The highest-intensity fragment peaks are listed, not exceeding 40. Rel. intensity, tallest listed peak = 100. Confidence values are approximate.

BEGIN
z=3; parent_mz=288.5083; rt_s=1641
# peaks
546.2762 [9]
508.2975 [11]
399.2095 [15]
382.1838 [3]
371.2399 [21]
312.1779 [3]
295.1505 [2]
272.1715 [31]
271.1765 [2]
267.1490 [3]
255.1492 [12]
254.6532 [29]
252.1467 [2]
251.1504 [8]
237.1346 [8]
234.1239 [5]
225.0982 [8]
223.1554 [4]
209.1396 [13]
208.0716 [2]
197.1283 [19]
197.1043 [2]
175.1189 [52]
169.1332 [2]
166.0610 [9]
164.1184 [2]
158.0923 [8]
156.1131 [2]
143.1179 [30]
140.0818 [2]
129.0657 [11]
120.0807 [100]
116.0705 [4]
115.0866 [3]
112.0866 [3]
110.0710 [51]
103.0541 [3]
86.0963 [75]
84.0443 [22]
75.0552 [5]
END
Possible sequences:
* EIIHVPR: 99%
Elemental formula: C39H66N12O10
Bond coverage: 4 of 6
From protein: Uncharacterized protein (TGME49_272520, S8F506)
Protein positions: 85-91
Order not shown by the fragments: E1-I3
What each peak is: 84.0443: E-18 immonium; 86.0963: L/I immonium; 110.0710: H immonium; 112.0866: R-17 immonium; 158.0923: y1-17; 169.1332: VP-28 internal; 175.1189: y1; 197.1283: VP internal; 209.1396: HV-28 internal; 223.1554: IH-28 internal; 237.1346: HV internal; 251.1504: IH internal; 254.6532: y4(2+); 272.1715: y2; 371.2399: y3; 508.2975: y4

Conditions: The biological material was derived from Toxoplasma gondii ME49. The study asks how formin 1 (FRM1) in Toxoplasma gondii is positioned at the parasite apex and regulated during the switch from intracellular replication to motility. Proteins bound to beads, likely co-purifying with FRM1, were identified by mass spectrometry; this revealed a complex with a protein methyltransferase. Enzyme: trypsin. Acquisition instrument: Orbitrap Eclipse.